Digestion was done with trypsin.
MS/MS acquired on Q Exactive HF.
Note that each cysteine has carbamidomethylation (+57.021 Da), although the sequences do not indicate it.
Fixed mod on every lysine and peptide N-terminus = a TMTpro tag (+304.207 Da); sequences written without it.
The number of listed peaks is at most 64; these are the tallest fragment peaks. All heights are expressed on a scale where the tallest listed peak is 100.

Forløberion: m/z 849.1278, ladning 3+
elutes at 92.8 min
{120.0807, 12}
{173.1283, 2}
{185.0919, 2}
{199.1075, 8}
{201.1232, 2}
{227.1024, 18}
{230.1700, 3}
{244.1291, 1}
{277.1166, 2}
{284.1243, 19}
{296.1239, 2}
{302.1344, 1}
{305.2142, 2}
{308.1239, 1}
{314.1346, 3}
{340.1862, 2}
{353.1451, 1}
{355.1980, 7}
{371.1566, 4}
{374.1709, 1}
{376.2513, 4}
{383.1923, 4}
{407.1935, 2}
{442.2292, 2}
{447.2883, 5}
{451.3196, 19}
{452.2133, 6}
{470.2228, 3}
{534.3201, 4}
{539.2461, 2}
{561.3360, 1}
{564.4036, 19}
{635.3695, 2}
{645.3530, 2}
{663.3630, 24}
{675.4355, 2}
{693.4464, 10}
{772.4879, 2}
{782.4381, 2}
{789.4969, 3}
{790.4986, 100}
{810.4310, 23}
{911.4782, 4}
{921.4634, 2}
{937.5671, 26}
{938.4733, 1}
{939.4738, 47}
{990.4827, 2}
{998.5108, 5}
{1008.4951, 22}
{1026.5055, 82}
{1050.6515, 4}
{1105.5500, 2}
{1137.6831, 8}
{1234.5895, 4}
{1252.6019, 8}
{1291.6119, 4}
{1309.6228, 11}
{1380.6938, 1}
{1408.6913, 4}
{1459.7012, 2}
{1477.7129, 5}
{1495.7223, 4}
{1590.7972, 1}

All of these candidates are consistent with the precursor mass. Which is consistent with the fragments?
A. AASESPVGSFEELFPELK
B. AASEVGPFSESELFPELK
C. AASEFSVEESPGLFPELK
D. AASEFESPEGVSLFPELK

AASEFESPEGVSLFPELK, option D. Series b and y, matched ions: 11 for A, 11 for B, 12 for C and 18 for D.

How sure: 0.99
Labelled peaks:
790.4986  y(4)
1026.5055  b(7)
939.4738  b(6)
937.5671  y(5)
663.3630  b(4)
810.4310  b(5)
1008.4951  b(7)-H2O
284.1243  internal-PEG
564.4036  y(2)
451.3196  y(1)
227.1024  internal-PE
120.0807  F immonium
1309.6228  b(10)
693.4464  y(3)
1252.6019  b(9)
1137.6831  y(7)
199.1075  internal-PE-CO
998.5108  a(7)
1477.7129  b(12)-H2O
447.2883  b(2)
376.2513  b(1)
1291.6119  b(10)-H2O
383.1923  internal-PEGV
534.3201  b(3)
1408.6913  b(11)
1234.5895  b(9)-H2O
371.1566  internal-SPEG
911.4782  a(6)
1050.6515  y(6)
1495.7223  b(12)
314.1346  internal-ESP
470.2228  internal-PEGVS
305.2142  tag ion
782.4381  a(5)
277.1166  internal-EF
645.3530  b(4)-H2O
921.4634  b(6)-H2O
1105.5500  b(8)-H2O
296.1239  internal-ESP-H2O
675.4355  y(3)-H2O
185.0919  internal-SP
772.4879  y(4)-H2O
635.3695  a(4)
201.1232  internal-SL
340.1862  internal-PEL
173.1283  internal-SL-CO
244.1291  internal-GVS
1380.6938  a(11)
1590.7972  b(13)-H2O
374.1709  internal-FPE